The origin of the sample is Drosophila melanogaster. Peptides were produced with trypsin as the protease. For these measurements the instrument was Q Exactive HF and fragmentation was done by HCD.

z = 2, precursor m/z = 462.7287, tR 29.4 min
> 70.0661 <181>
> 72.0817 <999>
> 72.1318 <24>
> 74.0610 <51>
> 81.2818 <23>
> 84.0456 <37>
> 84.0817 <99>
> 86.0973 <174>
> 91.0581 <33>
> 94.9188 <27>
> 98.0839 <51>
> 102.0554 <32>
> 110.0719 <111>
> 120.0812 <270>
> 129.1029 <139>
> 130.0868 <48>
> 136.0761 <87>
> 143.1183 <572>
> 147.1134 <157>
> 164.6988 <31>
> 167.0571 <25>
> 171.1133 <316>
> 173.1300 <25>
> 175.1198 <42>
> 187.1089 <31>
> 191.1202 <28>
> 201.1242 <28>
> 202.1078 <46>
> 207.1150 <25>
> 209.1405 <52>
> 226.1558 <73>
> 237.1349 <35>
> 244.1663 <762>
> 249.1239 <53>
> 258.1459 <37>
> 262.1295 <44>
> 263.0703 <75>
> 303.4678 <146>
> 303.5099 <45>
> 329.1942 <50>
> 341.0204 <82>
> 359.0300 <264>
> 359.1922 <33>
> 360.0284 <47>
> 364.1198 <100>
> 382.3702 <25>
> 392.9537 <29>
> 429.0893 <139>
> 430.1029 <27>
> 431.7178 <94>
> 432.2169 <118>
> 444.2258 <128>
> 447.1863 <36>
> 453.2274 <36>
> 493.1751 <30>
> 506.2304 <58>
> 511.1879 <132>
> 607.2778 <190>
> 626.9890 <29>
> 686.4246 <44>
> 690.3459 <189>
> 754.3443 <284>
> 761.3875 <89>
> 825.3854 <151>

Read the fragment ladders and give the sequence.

Precursor at m/z 462.7287 and 2+, hence neutral mass 923.443 Da.

y series from the C-terminal end, starting value H2O + H+ (19.018):
y1 147.1134: +128.0956 = K
y2 244.1663: +97.0529 = P
y3 359.1922: +115.0259 = D
y4 506.2304: +147.0382 = M(+15.99)
y5 607.2778: +101.0474 = T
y6 754.3443: +147.0665 = F
y7 825.3854: +71.0411 = A
MH+ - last y ion: 99.06 = V

Result: VAFTM(ox)DPK, 923.442 Da (calculated).

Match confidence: 0.99
Peak assignments:
72.0817 imm. V
244.1663 y(2)
143.1183 a(2)
171.1133 b(2)
754.3443 y(6)
120.0812 imm. F
607.2778 y(5)
690.3459 y(6)-CH4SO
70.0661 imm. P
147.1134 y(1)
825.3854 y(7)
129.1029 y(1)-H2O
511.1879 internal-FTM(ox)D
364.1198 internal-TM(ox)D
84.0817 imm. K-NH3
761.3875 y(7)-CH4SO
263.0703 internal-M(ox)D
226.1558 y(2)-H2O
506.2304 y(4)
249.1239 internal-FT
74.0610 imm. T
130.0868 y(1)-NH3
359.1922 y(3)